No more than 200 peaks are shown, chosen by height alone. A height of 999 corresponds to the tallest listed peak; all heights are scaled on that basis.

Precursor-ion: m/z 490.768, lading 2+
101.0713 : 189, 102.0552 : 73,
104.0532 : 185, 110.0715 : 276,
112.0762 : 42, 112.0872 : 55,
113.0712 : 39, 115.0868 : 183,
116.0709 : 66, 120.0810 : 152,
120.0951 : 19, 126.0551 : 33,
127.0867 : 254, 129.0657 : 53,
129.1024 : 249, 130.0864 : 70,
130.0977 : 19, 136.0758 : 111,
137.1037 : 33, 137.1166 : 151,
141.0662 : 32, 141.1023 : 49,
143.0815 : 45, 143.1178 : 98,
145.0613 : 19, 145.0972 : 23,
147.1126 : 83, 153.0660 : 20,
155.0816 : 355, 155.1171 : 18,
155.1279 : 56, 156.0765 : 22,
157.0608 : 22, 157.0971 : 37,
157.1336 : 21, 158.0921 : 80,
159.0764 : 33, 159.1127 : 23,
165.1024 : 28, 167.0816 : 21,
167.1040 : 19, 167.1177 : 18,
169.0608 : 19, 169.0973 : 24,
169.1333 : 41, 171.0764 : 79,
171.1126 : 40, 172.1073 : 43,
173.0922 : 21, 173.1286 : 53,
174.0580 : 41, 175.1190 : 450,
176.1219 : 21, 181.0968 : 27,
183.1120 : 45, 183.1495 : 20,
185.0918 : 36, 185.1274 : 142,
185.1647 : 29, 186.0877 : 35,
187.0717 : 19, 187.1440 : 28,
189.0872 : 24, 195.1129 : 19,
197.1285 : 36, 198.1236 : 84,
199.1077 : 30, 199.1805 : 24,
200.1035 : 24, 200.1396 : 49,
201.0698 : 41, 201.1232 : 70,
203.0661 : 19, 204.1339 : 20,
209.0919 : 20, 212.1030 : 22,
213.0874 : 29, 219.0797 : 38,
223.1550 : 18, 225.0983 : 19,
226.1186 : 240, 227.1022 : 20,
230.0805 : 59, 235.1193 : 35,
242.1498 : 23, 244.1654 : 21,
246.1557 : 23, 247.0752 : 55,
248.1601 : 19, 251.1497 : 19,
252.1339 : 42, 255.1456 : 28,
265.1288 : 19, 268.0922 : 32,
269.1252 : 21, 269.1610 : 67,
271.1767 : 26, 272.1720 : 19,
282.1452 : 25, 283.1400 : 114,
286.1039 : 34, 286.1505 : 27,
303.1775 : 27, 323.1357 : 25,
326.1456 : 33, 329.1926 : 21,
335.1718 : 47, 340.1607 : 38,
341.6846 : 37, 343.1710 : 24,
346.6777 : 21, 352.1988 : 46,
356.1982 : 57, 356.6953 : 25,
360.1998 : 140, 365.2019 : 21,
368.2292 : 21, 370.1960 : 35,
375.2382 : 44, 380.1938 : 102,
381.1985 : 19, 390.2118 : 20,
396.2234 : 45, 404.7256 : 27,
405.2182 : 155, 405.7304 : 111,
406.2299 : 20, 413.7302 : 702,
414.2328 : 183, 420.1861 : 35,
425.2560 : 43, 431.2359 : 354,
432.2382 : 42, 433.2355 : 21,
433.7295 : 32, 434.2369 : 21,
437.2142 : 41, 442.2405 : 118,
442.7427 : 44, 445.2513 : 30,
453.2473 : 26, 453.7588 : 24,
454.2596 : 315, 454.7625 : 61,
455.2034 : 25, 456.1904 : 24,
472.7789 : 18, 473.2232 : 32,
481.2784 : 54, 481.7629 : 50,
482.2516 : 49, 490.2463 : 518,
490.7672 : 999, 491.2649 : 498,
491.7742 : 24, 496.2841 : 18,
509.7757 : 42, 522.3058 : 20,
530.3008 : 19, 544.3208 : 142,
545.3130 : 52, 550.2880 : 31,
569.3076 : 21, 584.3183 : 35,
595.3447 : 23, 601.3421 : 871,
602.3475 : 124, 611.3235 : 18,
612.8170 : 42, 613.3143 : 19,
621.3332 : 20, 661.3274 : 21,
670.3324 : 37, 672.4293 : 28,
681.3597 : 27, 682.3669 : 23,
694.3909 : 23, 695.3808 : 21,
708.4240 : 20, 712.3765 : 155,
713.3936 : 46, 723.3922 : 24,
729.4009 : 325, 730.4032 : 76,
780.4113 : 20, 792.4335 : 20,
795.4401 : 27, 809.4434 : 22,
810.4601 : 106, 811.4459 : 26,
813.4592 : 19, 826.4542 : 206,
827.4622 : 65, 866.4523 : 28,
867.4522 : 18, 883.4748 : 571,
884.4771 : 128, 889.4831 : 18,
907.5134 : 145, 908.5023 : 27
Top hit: PGPQGIAGQR 70%; or PGPQGLAGQR 30%
Leucine and isoleucine cannot be told apart here.
Peak identities (best match): 175.12 -> y1, 303.18 -> y2, 360.20 -> y3, 431.24 -> y4, 544.32 -> y5, 601.34 -> y6, 729.40 -> y7, 365.20 -> y7²⁺, 826.45 -> y8, 413.73 -> y8²⁺, 883.47 -> y9, 442.24 -> y9²⁺, 155.08 -> b2, 252.13 -> b3, 380.19 -> b4, 437.21 -> b5, 621.33 -> b7, 158.09 -> y1-NH3, 286.15 -> y2-NH3, 343.17 -> y3-NH3, 584.32 -> y6-NH3, 712.38 -> y7-NH3, 405.22 -> y8-NH3²⁺, 866.45 -> y9-NH3, 433.73 -> y9-NH3²⁺, 420.19 -> b5-NH3, 661.33 -> b8-NH3, 127.09 -> a2, 352.20 -> a4, 481.76 -> parent-H2O²⁺, 482.25 -> parent-NH3²⁺, 490.77 -> parent²⁺, 129.07 -> int. AG, 143.12 -> int. GI-CO, 157.13 -> int. IA-CO, 171.11 -> int. GI, 185.13 -> int. IA, 186.09 -> int. QG, 198.12 -> int. PQ-CO, 226.12 -> int. PQ, 242.15 -> int. GIA, 283.14 -> int. GPQ, 340.16 -> int. GPQG, 396.22 -> int. PQGI, 101.07 -> imm(Q), 112.09 -> imm(R-NH3), 176.12 -> y1 13C, 381.20 -> b4 13C, 414.23 -> y8²⁺ 13C, 432.24 -> y4 13C, 442.74 -> y9²⁺ 13C, 491.26 -> parent²⁺ 13C, 602.35 -> y6 13C, 730.40 -> y7 13C, 827.46 -> y8 13C, 867.45 -> y9-NH3 13C, 884.48 -> y9 13C

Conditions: In terms of species, the sample is from Homo sapiens. Conditions of this sample: material: formalin-fixed paraffin-embedded tumor tissue; clinical group: diffuse large B-cell lymphoma; mixed: patient tumor and super-SILAC cell line standard; extract: tryptic peptides, strong anion exchange fractionation. Fragmentation used: HCD.